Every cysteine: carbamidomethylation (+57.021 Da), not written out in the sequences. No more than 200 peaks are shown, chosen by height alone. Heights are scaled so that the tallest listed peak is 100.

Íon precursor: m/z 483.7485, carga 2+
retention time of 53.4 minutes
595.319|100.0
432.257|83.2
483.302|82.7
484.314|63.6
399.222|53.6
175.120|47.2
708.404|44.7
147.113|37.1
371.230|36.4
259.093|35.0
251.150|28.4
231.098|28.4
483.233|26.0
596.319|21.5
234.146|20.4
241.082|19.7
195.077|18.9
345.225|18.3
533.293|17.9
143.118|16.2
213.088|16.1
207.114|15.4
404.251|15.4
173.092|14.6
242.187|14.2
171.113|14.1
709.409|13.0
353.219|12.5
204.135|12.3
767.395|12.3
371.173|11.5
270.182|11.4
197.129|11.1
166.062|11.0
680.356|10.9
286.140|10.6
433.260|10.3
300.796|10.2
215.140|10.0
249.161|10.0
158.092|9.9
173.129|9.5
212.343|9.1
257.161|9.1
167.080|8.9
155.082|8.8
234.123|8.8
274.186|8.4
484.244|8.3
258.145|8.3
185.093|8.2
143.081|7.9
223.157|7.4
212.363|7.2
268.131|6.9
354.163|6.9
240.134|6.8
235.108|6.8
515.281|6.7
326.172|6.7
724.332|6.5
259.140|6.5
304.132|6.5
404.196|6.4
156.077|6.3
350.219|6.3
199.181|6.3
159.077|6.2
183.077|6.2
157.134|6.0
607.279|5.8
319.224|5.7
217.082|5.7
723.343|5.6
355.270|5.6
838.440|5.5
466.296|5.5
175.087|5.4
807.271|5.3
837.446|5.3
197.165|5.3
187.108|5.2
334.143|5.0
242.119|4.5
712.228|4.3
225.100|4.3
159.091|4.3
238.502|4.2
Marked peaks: y1 (175.120), y2 (274.186), y3 (345.225), y4 (432.257), y5 (595.319), y6 (708.404), y7 (837.446), b2 (259.093), y1-NH3 (158.092), y2-NH3 (257.161), b2-H2O (241.082), b3-H2O (354.163), a2 (231.098), internal SAV-H2O (240.134), internal SAV (258.145), y4 iso1 (433.260), y5 iso1 (596.319), y6 iso1 (709.409)
Putative peptide: EEIYSAVR 99%
Formula: C42H67N11O15 | Calculated mass: 965.4818 Da | Mass error: +0.7 ppm | Neutral mass: 965.482 Da | Order not shown by the fragments: none

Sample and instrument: The specimen is from Rattus norvegicus. The sample: strain: Sprague-Dawley; material: liver; treatment: disulfiram; dose: 100 mg/kg body weight; medium: standard diet; time: 12 weeks. Proteolysis was carried out with trypsin. Precursors were fragmented using HCD; instrument: Q Exactive.